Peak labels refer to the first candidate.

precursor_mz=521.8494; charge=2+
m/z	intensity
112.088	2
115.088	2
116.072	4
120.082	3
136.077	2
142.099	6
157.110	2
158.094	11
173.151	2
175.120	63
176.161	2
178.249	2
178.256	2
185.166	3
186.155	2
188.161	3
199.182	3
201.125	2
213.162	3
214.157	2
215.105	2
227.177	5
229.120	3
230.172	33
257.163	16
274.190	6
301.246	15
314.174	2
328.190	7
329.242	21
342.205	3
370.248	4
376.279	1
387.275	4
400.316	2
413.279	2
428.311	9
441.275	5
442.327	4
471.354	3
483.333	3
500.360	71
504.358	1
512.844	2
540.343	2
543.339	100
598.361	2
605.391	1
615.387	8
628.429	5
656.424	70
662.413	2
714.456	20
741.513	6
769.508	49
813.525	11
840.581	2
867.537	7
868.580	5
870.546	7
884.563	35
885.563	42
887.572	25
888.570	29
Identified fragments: 112.088 is R-NH3 immonium, 157.110 is y1-H2O, 158.094 is y1-NH3, 175.120 is y1, 185.166 is internal-LV-CO, 199.182 is internal-LL-CO, 201.125 is internal-DL-CO, 213.162 is internal-LV, 215.105 is internal-VD, 227.177 is internal-LL, 229.120 is internal-DL, 230.172 is cleaved tag, 257.163 is y2-NH3, 274.190 is y2, 301.246 is a1, 328.190 is internal-VDL, 329.242 is b1, 342.205 is internal-DLL, 370.248 is y3-NH3, 387.275 is y3, 400.316 is a2, 428.311 is b2, 441.275 is internal-VDLL, 483.333 is y4-NH3, 500.360 is y4, 512.844 is p-H2O++, 543.339 is b3, 598.361 is y5-NH3, 615.387 is y5, 628.429 is a4, 656.424 is b4, 714.456 is y6, 741.513 is a5, 769.508 is b5, 840.581 is a6, 868.580 is b6
Proposed peptide: (tmt)-VVDLLVR, 99%
Calculated monoisotopic mass: 1041.6749 Da
Intensity explained: 73%
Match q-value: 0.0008
Source protein: Rqc2 homolog RqcH (rqcH, B8FSE3)
Position in protein: 193-199
Species: Desulfitobacterium hafniense
Neutral mass: 1041.684 Da
Residues the ladder does not order: none

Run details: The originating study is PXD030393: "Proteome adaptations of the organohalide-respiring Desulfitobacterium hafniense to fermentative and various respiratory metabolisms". Species of origin: Desulfitobacterium hafniense DCB-2. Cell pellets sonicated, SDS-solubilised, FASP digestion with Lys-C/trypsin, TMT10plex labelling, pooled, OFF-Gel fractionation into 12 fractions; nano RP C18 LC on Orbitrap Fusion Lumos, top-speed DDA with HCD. Experimental condition: strain: DCB-2; material: cells; extract: OFF-Gel peptide fraction; fraction: 06. Enzyme: trypsin. The fragmentation method was HCD, and the measurements were made on Orbitrap Fusion Lumos.